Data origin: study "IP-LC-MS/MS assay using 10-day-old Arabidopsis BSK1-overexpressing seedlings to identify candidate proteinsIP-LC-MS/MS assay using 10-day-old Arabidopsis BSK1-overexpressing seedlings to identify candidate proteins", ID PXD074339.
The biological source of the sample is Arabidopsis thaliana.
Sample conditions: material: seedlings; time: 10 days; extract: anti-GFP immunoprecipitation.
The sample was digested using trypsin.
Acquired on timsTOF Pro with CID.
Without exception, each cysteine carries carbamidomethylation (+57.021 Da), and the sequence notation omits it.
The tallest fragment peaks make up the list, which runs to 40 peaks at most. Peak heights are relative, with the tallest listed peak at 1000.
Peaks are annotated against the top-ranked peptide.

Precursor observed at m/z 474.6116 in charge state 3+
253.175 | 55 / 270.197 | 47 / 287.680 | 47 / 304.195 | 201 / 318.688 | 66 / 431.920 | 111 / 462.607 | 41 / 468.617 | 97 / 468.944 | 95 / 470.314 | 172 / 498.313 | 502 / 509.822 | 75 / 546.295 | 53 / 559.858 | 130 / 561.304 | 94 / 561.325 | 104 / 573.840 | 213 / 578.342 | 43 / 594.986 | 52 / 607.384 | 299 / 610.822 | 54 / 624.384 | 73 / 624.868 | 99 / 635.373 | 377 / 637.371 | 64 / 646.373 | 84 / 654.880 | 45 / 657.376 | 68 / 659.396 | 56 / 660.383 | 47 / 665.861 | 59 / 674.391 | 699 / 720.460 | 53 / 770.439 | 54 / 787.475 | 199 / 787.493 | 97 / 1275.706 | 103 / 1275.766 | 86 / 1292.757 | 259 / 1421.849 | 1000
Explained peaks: b2 = 270.197 | precursor-H2O+++ = 468.617 | precursor-NH3+++ = 468.944 | a4 = 470.314 | b4 = 498.313 | y4 = 561.304 | b9++ = 573.840 | b5 = 635.373 | y10-NH3++ = 646.373 | y10++ = 654.880 | y5-NH3 = 657.376 | y5 = 674.391 | y6-NH3 = 770.439 | y6 = 787.475 | b10 = 1275.706
Top hit: IRVEHIIREEK
Reliability: almost certain, 99%
Next best: none
Modified residues: none | Molecular formula: C62H108N20O18 | Theoretical neutral mass: 1420.8150 Da | Precursor mass error: -1.5 ppm | Matched intensity: 47% | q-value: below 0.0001 | Neutral mass: 1420.813 Da